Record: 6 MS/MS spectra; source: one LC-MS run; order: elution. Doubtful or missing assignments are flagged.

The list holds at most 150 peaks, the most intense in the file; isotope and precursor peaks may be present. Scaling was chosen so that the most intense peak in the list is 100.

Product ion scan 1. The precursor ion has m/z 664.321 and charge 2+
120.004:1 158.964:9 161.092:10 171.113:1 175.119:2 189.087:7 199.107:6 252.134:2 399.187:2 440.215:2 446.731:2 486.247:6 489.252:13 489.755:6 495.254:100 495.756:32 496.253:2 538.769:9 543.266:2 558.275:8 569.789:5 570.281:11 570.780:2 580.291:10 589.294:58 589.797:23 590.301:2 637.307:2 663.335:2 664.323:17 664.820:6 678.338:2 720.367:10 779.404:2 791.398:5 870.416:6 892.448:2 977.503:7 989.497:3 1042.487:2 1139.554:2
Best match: TSPTAGSSSSK[Hex]R [outside chance, 35%] / something else [favoured, 65%]
Fragment ions: a2 (161.092); y1 (175.119); b2 (189.087); b5-H2O (440.215); y10^2 (570.281); y10^2 iso1 (570.780); precursor^2 (664.323); precursor^2 iso1 (664.820); y7 (870.416); y10 (1139.554)

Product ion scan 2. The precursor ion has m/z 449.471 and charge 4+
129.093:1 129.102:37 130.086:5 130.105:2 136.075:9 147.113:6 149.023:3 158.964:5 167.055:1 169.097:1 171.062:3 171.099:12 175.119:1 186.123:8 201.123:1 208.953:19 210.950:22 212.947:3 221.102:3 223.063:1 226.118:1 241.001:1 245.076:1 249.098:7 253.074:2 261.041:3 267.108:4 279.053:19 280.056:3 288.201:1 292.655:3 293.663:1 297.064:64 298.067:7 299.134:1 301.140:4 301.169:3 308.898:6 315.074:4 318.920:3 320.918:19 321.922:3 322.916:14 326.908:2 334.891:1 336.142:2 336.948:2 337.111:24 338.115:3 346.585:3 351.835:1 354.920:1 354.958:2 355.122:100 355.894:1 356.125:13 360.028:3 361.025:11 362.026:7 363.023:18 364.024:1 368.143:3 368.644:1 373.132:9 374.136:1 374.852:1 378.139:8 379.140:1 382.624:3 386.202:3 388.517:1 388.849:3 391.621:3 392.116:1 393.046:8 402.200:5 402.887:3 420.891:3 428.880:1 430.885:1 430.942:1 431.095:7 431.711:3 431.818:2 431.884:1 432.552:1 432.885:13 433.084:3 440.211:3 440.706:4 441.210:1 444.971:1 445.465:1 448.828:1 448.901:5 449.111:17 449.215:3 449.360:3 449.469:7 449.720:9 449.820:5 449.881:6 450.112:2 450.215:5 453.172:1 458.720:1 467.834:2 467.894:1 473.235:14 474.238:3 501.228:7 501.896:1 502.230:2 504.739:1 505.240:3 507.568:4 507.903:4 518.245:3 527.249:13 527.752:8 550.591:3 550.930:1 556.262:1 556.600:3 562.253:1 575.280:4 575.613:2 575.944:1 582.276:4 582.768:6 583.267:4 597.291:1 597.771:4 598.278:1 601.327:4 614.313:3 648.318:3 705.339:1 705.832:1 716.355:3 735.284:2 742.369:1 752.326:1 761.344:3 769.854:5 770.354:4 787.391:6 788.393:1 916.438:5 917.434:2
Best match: AGKEDIQHEADKAN[Ammonia-loss]GTK [favoured, 70%] / something else [outside chance, 30%]
Fragment ions: y1-H2O (129.102); y1-NH3 (130.086); y1-H2O iso1 (130.105); y1 (147.113); y6-NH3^2 (292.655); y6^2 (301.169); y10^3 (351.835); b4 (386.202); y4 (402.200); y16^4 (431.711); precursor-H2O^4 (444.971); precursor^4 (449.469); precursor^4 iso1 (449.720); y9^2 (458.720); y5 (473.235); y5 iso1 (474.238); b5 (501.228); b5 iso1 (502.230); b9^2 (504.739); y10-H2O^2 (518.245); y10^2 (527.249); y10^2 iso1 (527.752); y16^3 (575.280); y16^3 iso1 (575.613); y16^3 iso2 (575.944); y11-H2O^2 (582.276); y11-NH3^2 (582.768); y11-NH3^2 iso1 (583.267); b6-NH3 (597.291); b11^2 (597.771); b11^2 iso1 (598.278); y6 (601.327); b6 (614.313); y13^2 (705.339); y7 (716.355); b7 (742.369); y14-NH3^2 (761.344); y14^2 (769.854); y14^2 iso1 (770.354); y8 (787.391); y8 iso1 (788.393); y9 (916.438); y9 iso1 (917.434)

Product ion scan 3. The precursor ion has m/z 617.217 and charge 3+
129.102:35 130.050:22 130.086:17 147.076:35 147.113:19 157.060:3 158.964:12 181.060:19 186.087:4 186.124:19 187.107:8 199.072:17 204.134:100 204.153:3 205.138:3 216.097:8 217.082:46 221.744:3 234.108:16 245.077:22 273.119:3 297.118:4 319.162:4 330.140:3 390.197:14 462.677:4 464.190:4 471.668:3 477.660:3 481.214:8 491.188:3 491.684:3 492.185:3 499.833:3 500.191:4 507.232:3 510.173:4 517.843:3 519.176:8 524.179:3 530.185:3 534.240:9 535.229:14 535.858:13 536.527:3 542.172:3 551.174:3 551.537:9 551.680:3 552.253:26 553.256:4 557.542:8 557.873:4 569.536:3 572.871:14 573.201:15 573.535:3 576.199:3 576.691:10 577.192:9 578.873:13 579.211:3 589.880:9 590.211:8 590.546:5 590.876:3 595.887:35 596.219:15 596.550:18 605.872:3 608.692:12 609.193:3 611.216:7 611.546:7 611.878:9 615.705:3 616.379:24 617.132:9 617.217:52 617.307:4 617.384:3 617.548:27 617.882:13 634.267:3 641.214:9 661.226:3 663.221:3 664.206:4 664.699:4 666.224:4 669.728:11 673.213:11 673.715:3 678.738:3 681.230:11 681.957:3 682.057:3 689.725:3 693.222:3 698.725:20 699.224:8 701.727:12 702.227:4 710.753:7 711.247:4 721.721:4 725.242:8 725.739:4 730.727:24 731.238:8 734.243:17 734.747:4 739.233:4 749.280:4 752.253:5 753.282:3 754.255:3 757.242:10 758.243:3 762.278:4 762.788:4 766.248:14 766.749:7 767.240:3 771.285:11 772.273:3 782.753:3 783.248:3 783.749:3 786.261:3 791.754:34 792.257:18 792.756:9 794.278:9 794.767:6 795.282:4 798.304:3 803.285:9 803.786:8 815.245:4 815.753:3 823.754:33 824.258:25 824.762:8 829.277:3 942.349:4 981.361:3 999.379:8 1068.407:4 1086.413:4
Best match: DEGQAEATNM[Oxidation]DEDADGK with a calcium ion in place of two protons (+37.947 Da); the site is not settled [probable, 90%]
Fragment ions: y1-H2O (129.102); y1-NH3 (130.086); y1 (147.113); y2-H2O (186.124); y2-NH3 (187.107); y2 (204.134); y2 iso1 (205.138); a2 (217.082); b2 (245.077); y3 (319.162); y4 (390.197); y15^3 (535.858); y16^3 (578.873); y16^3 iso1 (579.211); precursor-CH4SO^3 (595.887); precursor-CH4SO^3 iso1 (596.219); precursor-CH4SO^3 iso2 (596.550); precursor-H2O^3 (611.216); precursor-H2O^3 iso1 (611.546); precursor-H2O^3 iso2 (611.878); precursor^3 (617.217); precursor^3 iso1 (617.548); precursor^3 iso2 (617.882); y6 (634.267); y12-H2O^2 (666.224); y13^2 (710.753); y15-CH4SO^2 (771.285); y15-H2O^2 (794.278); y15-NH3^2 (794.767); y15^2 (803.285); y15^2 iso1 (803.786)

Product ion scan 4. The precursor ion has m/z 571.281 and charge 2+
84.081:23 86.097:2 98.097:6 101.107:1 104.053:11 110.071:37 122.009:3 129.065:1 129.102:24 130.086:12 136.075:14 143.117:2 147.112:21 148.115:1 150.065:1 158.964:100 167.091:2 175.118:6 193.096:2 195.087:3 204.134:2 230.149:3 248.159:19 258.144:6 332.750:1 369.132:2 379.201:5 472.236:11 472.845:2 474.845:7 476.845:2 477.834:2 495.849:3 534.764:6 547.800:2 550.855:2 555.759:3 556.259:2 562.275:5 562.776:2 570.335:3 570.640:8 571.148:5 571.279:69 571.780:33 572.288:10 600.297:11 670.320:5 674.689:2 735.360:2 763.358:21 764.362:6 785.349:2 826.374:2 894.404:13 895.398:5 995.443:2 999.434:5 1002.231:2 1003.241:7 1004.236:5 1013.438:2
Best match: K[Methyl]DVDGAYMTK [probable, 90%]
Elemental formula: C49H80N12O17S
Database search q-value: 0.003
Residues whose order the peaks leave open: G5-A6
Fragment ions: imm. K-NH3 (84.081); imm. K (101.107); imm. M (104.053); y1-H2O (129.102); y1-NH3 (130.086); imm. Y (136.075); y1 (147.112); y1 iso1 (148.115); a2 (230.149); y2 (248.159); b2 (258.144); y3 (379.201); b4 (472.236); precursor-H2O^2 (562.275); precursor-H2O^2 iso1 (562.776); precursor^2 (571.279); precursor^2 iso1 (571.780); b6 (600.297); y6 (670.320); a7 (735.360); b7 (763.358); b7 iso1 (764.362); y7 (785.349); b8 (894.404); b9 (995.443); y9 (999.434)

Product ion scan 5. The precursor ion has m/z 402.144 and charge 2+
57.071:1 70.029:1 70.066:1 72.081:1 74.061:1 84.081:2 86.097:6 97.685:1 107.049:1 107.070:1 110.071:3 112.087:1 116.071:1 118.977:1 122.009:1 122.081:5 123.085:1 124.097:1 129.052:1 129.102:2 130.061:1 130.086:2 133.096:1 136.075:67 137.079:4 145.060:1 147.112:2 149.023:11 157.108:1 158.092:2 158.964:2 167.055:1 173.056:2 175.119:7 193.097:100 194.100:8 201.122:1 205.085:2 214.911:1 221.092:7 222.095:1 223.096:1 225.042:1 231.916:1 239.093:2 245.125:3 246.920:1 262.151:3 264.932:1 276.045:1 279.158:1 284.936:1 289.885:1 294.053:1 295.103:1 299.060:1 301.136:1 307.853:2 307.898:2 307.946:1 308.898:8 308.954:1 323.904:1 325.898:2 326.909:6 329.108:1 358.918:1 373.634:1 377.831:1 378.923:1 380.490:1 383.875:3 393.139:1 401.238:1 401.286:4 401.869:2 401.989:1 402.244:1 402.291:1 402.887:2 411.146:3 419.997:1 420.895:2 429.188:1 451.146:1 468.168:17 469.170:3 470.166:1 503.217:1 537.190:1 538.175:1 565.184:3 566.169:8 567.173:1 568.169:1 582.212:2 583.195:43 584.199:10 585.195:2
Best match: GYN[+0.9840]GC[+45.9877]SR [probable, 90%]
Fragment ions: imm. R-NH3 (112.087); imm. Y (136.075); imm. Y iso1 (137.079); int. N[+0.9840]G-CO (145.060); y1-H2O (157.108); y1-NH3 (158.092); int. N[+0.9840]G (173.056); y1 (175.119); a2 (193.097); a2 iso1 (194.100); b2 (221.092); b2 iso1 (222.095); y2-NH3 (245.125); y2 (262.151); y6^2 (373.634); b4 (393.139); y3 (411.146); y4-NH3 (451.146); y4 (468.168); y4 iso1 (469.170); y5-H2O (565.184); y5-NH3 (566.169); y5-NH3 iso1 (567.173); y5 (583.195); y5 iso1 (584.199)

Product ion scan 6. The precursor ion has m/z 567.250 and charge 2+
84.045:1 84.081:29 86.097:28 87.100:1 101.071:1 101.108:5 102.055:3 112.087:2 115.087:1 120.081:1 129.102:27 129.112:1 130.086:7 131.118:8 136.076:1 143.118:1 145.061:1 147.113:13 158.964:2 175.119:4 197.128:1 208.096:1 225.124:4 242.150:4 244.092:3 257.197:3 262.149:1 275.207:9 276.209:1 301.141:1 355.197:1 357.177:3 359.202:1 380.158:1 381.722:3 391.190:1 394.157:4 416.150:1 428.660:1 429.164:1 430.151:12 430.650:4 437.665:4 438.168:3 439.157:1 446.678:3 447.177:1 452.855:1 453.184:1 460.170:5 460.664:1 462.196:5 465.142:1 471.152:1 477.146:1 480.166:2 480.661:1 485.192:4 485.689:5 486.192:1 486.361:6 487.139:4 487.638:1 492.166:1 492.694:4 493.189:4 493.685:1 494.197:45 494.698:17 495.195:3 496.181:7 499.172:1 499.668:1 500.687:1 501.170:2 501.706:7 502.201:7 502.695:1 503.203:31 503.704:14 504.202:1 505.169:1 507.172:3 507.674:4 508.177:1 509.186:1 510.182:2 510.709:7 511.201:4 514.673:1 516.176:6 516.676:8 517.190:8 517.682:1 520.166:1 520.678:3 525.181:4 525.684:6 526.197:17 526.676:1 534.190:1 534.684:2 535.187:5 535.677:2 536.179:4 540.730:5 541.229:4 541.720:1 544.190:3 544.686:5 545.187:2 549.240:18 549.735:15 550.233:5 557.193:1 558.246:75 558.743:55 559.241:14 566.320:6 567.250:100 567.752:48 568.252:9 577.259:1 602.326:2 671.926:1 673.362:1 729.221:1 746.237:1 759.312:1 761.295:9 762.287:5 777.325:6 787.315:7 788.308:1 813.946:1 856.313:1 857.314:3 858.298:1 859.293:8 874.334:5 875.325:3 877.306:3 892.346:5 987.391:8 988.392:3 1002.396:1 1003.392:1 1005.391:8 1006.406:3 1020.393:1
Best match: IQDWYDKK with a calcium ion in place of two protons (+37.947 Da) (unlocalised) [probable, 90%]
Fragment ions: imm. Q-NH3 (84.045); imm. K-NH3 (84.081); imm. L/I (86.097); imm. L/I iso1 (87.100); imm. Q (101.071); imm. K (101.108); y1-H2O (129.102); y1-NH3 (130.086); imm. Y (136.076); y1 (147.113); b2-NH3 (225.124); b2 (242.150); int. QD (244.092); y2-H2O (257.197); y2 (275.207); y2 iso1 (276.209); b3 (357.177); y5-H2O^2 (380.158); y6^2 (446.678); y6^2 iso1 (447.177); b7-H2O^2 (485.192); b7-NH3^2 (485.689); b7-NH3^2 iso1 (486.192); b7^2 (494.197); b7^2 iso1 (494.698); b7^2 iso2 (495.195); y7-H2O^2 (501.706); y7^2 (510.709); precursor-H2O^2 (558.246); precursor-H2O^2 iso1 (558.743); precursor-H2O^2 iso2 (559.241); precursor^2 (567.250); precursor^2 iso1 (567.752); precursor^2 iso2 (568.252); y5-H2O (759.312); y5 (777.325); b6 (859.293); y6-H2O (874.334); y6-NH3 (875.325); y6 (892.346); b7 (987.391); b7 iso1 (988.392); y7-H2O (1002.396); y7-NH3 (1003.392)

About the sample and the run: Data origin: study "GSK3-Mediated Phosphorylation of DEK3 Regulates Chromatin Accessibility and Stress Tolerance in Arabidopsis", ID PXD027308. The sample derives from Arabidopsis thaliana. The study asks how GSK3 (ASKβ/AtSK31)-mediated phosphorylation of the chromatin protein DEK3 at T313 changes nuclear DEK3 protein complexes in Arabidopsis. GFP immunoprecipitations from cross-linked nuclear extracts of seedlings expressing wild-type DEK3-GFP, phospho-null T313A or phospho-mimic T313D DEK3-GFP were compared with untagged Col-0 controls, in three batches. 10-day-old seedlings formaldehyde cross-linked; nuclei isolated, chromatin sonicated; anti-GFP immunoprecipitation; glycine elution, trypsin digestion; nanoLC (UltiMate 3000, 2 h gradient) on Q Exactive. Sample details: material: seedling nuclei; time: 10 days old; treatment: GFP immunoprecipitation; extract: anti-GFP pull-down of cross-linked nuclear extract. Peptides were produced with trypsin as the protease. The spectra come from Q Exactive, and fragmentation was by HCD.